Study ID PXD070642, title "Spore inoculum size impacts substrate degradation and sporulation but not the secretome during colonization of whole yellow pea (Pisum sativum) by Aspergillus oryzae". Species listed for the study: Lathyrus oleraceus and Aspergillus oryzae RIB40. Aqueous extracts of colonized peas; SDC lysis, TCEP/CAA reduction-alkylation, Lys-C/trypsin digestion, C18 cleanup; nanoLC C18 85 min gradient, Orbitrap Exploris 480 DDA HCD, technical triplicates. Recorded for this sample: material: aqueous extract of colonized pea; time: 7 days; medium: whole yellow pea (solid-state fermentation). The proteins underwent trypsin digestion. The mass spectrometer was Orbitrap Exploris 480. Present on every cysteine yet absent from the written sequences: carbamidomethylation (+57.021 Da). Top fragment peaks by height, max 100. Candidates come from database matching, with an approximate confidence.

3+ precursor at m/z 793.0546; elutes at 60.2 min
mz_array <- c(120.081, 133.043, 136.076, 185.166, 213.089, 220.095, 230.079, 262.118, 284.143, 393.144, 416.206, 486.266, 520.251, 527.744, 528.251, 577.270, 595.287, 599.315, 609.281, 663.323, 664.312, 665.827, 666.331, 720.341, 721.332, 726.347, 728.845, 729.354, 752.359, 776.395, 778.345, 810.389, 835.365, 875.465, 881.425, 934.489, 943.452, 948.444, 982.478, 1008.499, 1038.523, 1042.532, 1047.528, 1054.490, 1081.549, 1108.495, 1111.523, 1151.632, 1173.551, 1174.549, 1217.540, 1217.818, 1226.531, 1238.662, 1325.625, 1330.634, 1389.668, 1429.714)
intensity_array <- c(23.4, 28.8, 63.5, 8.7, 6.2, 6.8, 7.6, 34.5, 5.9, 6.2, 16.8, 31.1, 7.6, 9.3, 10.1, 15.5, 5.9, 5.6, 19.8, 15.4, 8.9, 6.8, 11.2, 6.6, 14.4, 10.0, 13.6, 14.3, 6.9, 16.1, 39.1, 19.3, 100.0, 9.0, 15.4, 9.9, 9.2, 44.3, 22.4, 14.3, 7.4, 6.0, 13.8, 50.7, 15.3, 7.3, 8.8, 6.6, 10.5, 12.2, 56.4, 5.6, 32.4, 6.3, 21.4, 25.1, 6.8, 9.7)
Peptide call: PPVEPQQYDYIVLGGGSGGSGSGR (strong)
Mods: none | Calculated monoisotopic mass: 2376.1346 Da | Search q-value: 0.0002 | Protein's organism: Aspergillus oryzae | Observed mass: 2376.142 Da
Matched peaks: 520.251 y6 | 577.270 y7 | 664.312 y8 | 721.332 y9 | 778.345 y10 | 835.365 y11 | 948.444 y12 | 1047.528 y13 | 776.395 b7 | 1054.490 b9 | 1217.540 b10 | 1330.634 b11 | 1429.714 b12 | 136.076 imm. Y